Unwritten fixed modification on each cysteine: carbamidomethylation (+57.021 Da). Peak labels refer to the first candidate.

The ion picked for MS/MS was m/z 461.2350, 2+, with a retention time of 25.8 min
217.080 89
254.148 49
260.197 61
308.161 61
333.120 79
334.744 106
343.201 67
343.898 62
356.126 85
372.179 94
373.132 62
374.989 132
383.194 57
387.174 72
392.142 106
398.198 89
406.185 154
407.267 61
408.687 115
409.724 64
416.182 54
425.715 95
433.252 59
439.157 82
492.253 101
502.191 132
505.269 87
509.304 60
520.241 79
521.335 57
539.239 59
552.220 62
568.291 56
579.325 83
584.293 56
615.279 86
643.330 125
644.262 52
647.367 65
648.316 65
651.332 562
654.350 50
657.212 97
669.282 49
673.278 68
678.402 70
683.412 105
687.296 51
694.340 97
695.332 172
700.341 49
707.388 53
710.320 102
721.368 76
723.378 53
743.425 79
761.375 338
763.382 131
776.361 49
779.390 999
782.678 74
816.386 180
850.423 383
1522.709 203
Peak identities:
- 260.197: y2
- 407.267: y3
- 651.332: y5
- 779.390: y6
- 850.423: y7
- 425.715: y7++
- 761.375: y6-H2O
- 644.262: b6-H2O
- 373.132: int. QDE
- 392.142: int. DEF
Best hit: AAQDEFLK (confidence 95%)
Modified residues: none
Theoretical neutral mass: 920.4603 Da
Cleavages seen: 5 of 7
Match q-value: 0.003
Measured neutral mass: 920.455 Da
Residues whose order the peaks leave open: D4-E5, L7-K8

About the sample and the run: The digestion used trypsin. The data come from timsTOF Pro.